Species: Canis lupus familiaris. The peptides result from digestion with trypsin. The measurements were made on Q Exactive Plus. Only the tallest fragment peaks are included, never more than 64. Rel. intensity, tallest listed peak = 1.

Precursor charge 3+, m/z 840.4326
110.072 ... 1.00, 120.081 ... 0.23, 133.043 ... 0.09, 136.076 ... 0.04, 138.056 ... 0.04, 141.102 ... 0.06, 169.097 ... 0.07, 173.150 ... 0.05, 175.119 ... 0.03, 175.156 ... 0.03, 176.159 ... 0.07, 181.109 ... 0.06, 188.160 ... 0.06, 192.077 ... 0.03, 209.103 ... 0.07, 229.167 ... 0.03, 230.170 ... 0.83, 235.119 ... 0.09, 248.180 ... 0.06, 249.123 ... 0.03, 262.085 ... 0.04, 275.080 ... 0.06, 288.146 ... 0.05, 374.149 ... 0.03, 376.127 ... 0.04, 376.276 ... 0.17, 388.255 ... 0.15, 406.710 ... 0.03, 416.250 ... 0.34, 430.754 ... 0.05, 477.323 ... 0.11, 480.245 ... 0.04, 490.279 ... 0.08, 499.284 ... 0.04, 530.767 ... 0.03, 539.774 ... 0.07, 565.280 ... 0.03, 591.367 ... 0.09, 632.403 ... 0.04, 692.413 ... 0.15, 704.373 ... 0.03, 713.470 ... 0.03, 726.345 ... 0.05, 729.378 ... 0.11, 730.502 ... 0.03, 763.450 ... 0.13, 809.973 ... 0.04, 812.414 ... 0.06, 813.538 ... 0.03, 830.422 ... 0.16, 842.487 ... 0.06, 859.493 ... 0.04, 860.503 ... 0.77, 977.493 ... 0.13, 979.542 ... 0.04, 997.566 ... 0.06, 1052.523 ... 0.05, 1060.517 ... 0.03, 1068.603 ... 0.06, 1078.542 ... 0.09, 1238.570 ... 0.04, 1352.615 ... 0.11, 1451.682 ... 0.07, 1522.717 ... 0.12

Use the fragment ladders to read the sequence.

Precursor: m/z 840.4326; charge: 3+; neutral mass: 2518.276 Da.

From a start of water plus a proton (19.018), the y ions read from the C-terminal end:
y1 376.276: +357.258 = K(+229.16)
y2 477.323: +101.047 = T
y3 591.367: +114.044 = N
y4 692.413: +101.046 = T
y5 763.450: +71.037 = A
y6 860.503: +97.053 = P
y7 997.566: +137.063 = H
y8 1068.603: +71.037 = A
MH+ exceeds the last y ion by 1450.68, corresponding to a stretch of undetermined residues

b ions: N-terminus first, starting mass one proton (1.007):
b1 416.250: +415.243 = W with the terminal +229.16
b ion 729.378: +313.128 = a stretch of undetermined residues
b ion 830.422: +101.044 = T
b ion 977.493: +147.071 = F
b ion 1078.542: +101.049 = T
b ion 1238.570: +160.028 = C(+57.02)
b ion 1352.615: +114.045 = N
b ion 1451.682: +99.067 = V
b ion 1522.717: +71.035 = A

Together the steps give [+229.1629]-W{313.128}TFTC[+57.0215]NVAHPATNTK[+229.1629], with each open stretch written as its mass.

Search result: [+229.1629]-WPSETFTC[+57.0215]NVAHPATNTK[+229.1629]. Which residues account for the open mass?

PSE weighs 313.127, for the gap of 313.128.
Total: 2518.268 Da calculated, 2518.276 Da from the precursor.

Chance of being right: 0.99
Assignments:
ion	m/z
y1 +K[+229.1629]	376.276
y2 +T	477.323
y3 +N	591.367
y4 +T	692.413
y5 +A	763.450
y6 +P	860.503
y6^2	430.754
y7 +H	997.566
y7^2	499.284
y8 +A	1068.603
y17^2	1052.523
b1 +[+229.1629]-W	416.250
b4 +PSE	729.378
b5 +T	830.422
b6 +F	977.493
b7 +T	1078.542
b8 +C[+57.0215]	1238.570
b9 +N	1352.615
b10 +V	1451.682
b11 +A	1522.717
y6-18	842.487
y7-18	979.542
y7-18^2	490.279
b5-18	812.414
a1	388.255
internal-PA-28	141.102
internal-PA	169.097
internal-AH-28	181.109
internal-AH	209.103
internal-HP	235.119
internal-TF	249.123
internal-TC[+57.0215]	262.085
internal-C[+57.0215]N	275.080
internal-C[+57.0215]NV	374.149
internal-TC[+57.0215]N	376.127
immonium H	110.072
immonium F	120.081
immonium C(cam)	133.043
intact tag	230.170